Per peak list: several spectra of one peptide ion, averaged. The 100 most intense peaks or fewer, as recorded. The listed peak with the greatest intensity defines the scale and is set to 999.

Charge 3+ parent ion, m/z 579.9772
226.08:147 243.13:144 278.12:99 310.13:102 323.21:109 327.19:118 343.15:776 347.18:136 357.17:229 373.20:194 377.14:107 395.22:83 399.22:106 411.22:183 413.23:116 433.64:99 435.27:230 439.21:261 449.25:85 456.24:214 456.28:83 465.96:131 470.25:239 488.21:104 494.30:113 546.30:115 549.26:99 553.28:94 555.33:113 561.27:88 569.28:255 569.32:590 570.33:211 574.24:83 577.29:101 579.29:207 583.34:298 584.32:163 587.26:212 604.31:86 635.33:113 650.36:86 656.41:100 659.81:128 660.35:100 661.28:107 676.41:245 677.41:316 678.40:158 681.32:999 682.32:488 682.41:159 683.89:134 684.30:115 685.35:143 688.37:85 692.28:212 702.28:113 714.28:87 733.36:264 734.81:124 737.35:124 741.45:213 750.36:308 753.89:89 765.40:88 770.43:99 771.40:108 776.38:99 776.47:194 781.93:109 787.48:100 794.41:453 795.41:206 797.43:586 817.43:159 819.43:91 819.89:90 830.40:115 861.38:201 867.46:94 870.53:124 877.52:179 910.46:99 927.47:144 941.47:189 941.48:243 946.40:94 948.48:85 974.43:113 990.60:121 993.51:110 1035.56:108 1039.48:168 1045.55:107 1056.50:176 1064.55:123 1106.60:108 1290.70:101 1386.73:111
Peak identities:
mz,ion
343.15,b3
357.17,int(NEL)
373.20,y4
439.21,b4-NH3
456.24,b4
470.25,int(NELL)
549.26,y6-H2O
569.32,b5
570.33,b5 M+1
681.32,y7
682.32,y7 M+1
682.41,b6
753.89,y14-H2O^2
776.38,y8-H2O
794.41,y8
795.41,y8 M+1
797.43,b7
927.47,b8-NH3
941.48,y9
1039.48,y10-NH3
1056.50,y10
Sequence: VNELLLDFLNGHPVAS 0.99
Modified residues: none
Elemental formula: C79H124N20O24
Matched intensity: 38%
Bonds covered: 8 of 15

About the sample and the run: The sample derives from Zea mays. Spectra were acquired by CID fragmentation.